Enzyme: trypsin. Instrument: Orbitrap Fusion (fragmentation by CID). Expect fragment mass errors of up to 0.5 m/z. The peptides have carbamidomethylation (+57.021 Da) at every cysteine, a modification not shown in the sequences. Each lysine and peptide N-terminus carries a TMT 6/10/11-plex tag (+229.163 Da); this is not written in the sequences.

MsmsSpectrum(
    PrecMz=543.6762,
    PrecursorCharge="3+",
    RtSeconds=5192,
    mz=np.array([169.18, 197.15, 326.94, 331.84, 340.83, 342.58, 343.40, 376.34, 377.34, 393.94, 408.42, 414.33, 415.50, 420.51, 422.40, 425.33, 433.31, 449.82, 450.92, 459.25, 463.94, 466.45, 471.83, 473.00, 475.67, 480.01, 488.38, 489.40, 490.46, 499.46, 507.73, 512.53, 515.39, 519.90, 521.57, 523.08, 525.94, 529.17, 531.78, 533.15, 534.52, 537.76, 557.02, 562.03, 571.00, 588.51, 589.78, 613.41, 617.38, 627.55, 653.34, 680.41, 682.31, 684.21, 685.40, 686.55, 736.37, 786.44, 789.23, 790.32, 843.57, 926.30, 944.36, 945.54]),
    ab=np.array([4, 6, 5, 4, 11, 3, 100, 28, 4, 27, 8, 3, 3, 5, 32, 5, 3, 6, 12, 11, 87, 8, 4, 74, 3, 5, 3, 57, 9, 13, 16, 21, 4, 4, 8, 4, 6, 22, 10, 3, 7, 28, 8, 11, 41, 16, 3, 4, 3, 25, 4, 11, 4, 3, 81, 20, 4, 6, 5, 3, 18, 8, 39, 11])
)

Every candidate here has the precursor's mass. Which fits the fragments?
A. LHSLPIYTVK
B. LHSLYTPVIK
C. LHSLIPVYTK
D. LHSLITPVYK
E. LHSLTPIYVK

Candidate B. A count of matched b and y ions gives 8 for A, 19 for B, 8 for C, 8 for D and 8 for E.

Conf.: 0.99
Peak assignments: y1 +K 376.34, y2 +I 489.40, y3 +V 588.51, y4 +P 685.40, y5(2+) +T 393.94, y7(2+) +LY 531.78, b4 680.41, b4(2+) 340.83, b5 +Y 843.57, b5(2+) 422.40, b6(2+) +T 473.00, b7(2+) +P 521.57, b8(2+) +V 571.00, b9(2+) +I 627.55, y6-H2O(2+) 466.45, b6-H2O(2+) 463.94, b7-H2O(2+) 512.53, b8-H2O(2+) 562.03, b1 or y4(2+) 343.40, precursor-H2O(3+) 537.76, y1 M+1 377.34, y2 M+1 490.46, y4 M+1 686.55